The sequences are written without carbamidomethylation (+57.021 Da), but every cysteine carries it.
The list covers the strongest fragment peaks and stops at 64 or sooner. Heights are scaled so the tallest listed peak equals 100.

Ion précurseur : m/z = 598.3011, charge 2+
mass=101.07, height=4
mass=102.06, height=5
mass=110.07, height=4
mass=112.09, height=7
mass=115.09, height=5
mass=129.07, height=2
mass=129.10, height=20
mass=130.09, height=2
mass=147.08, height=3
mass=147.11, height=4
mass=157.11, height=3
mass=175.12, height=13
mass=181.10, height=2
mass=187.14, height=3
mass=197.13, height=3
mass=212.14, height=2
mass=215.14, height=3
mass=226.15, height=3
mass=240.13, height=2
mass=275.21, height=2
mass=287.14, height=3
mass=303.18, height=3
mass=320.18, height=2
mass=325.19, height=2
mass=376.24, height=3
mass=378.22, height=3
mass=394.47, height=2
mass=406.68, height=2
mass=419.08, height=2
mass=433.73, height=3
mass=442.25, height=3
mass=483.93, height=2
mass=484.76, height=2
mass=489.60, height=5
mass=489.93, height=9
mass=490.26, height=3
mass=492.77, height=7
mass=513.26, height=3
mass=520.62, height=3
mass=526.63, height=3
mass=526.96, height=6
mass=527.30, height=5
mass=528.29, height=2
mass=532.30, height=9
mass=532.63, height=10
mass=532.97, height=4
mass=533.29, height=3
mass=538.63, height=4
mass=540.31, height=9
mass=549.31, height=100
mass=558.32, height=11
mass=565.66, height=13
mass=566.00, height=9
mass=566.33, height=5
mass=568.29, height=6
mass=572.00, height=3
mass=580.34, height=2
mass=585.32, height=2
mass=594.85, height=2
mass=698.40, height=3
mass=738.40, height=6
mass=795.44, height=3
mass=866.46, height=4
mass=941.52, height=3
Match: LTQGIGRS(+79.97)QR, 0.99
Chemical formula: C45H83N18O18P
Theoretical neutral mass: 1194.5870 Da
Precursor error: +0.5 ppm
Share of listed intensity explained: 44%
Residues the ladder does not order: L1-T2, Q3-S8
Fragment ions: immonium Q = 101.07; immonium R-17 = 112.09; y1-18 = 157.11; y1 = 175.12; a2 = 187.14; b2-18 = 197.13; b2 = 215.14; int TQG = 287.14; y2 = 303.18; b3-18 = 325.19; y7-98^2+ = 378.22; y8-98^2+ = 442.25; y9-98^2+ = 492.77; y4-98 = 528.29; precursor-98^2+ = 549.31; y5-98 = 585.32; y6-98 = 698.40; b8-98 = 795.44

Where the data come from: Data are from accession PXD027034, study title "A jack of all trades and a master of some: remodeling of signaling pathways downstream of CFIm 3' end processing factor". Organism: Homo sapiens. Recorded for this sample: material: cultured cells (cell line). Recorded on Q Exactive HF.